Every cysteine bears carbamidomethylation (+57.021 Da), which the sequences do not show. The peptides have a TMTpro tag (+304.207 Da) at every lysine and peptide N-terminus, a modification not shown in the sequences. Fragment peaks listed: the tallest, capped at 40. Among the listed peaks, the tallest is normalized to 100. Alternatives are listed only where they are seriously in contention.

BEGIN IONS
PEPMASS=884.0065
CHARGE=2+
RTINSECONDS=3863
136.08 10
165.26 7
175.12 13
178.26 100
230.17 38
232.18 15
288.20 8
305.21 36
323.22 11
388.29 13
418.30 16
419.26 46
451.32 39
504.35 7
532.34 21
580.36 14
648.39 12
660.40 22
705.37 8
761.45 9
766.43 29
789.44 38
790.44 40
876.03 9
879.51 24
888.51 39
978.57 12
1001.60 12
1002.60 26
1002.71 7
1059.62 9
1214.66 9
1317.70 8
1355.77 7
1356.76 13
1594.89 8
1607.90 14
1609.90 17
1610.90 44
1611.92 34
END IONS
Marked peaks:
m/z 451.32: y1 +K
m/z 580.36: y2 +E
m/z 766.43: y4 +GE
m/z 879.51: y5 +L
m/z 978.57: y6 +V
m/z 419.26: b1 +N
m/z 532.34: b2 +L
m/z 660.40: b3 +Q
m/z 789.44: b4 +E
m/z 888.51: b5 +V
m/z 1001.60: b6 +L
m/z 504.35: a2
m/z 761.45: a4
m/z 305.21: cleaved tag
Matches:
1. NLQEVLGEEK - 90%
Mods: only the fixed ones
Monoisotopic mass: 1766.0071 Da
Precursor error: -4.9 ppm
Cleavages seen: 8 of 9
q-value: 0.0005
Species: Mus musculus
Observed mass: 1765.998 Da

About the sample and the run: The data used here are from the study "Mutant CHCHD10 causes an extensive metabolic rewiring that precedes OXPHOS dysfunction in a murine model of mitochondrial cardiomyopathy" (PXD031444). Species: Mus musculus. For digestion, trypsin was used. Mass spectrometer: Orbitrap Fusion Lumos. Fragmentation method: HCD.